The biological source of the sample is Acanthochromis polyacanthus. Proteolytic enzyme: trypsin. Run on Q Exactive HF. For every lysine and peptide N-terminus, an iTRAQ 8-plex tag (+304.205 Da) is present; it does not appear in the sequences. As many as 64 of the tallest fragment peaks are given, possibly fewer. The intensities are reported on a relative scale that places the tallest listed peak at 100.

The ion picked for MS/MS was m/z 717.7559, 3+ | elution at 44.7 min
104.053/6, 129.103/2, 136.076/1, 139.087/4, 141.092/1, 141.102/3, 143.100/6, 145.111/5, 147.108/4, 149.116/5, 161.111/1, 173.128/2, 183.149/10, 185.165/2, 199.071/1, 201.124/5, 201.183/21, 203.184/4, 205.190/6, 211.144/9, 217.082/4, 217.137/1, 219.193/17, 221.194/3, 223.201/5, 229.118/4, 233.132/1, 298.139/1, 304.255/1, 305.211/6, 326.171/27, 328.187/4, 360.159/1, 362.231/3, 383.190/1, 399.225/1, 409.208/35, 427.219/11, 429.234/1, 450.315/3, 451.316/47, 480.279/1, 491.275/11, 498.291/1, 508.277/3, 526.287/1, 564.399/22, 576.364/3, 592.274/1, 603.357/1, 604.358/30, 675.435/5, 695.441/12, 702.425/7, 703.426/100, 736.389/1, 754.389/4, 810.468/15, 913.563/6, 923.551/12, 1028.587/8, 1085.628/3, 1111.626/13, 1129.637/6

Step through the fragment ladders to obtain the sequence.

Precursor m/z = 717.7559, charge = 3+, neutral mass = 2150.246 Da.

y-ion series, C-terminus onward, starting at 19.018 (water plus a proton):
y1 451.316: +432.298 = K(+304.21)
y2 564.399: +113.083 = L/I
y3 695.441: +131.042 = M
y4 810.468: +115.027 = D
y5 923.551: +113.083 = L/I
Step from the last y ion to MH+: 1227.70 = a gap (residues unknown)

For the b series, read from the N-terminus and start from a proton (1.007):
b1 362.231: +361.224 = G with the terminal +304.21
b2 491.275: +129.044 = E
b3 604.358: +113.083 = L/I
b4 703.426: +99.068 = V
b6 913.563: +210.137 = a gap (could be L/I + P, in either order)
b7 1028.587: +115.024 = D
b8 1129.637: +101.050 = T

From b 1129.637, y 923.551 and the neutral mass: 99.07 = V

That gives GELV<gap 210.137>DTVLDMLK; these steps do not settle the rest. Any L could be I.

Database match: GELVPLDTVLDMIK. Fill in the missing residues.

PL accounts for the 210.137 gap (calc. 210.137).
Total: 2150.248 Da calculated, 2150.246 Da from the precursor.

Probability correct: 99%
Ion assignments: 104.053 -> Imm-M, 173.128 -> internal TV-CO, 183.149 -> internal PL-CO, 199.071 -> internal DT-H2O, 201.124 -> internal TV, 211.144 -> internal PL, 217.082 -> internal DT, 229.118 -> internal LD, 305.211 -> intact tag, 326.171 -> internal PLD, 328.187 -> internal VLD, 360.159 -> internal LDM, 362.231 -> b1, 427.219 -> internal PLDT, 429.234 -> internal LDTV, 451.316 -> y1, 491.275 -> b2, 526.287 -> internal PLDTV, 564.399 -> y2, 576.364 -> a3, 604.358 -> b3, 675.435 -> a4, 695.441 -> y3, 703.426 -> b4, 810.468 -> y4, 913.563 -> b6, 923.551 -> y5, 1028.587 -> b7, 1111.626 -> b8-H2O, 1129.637 -> b8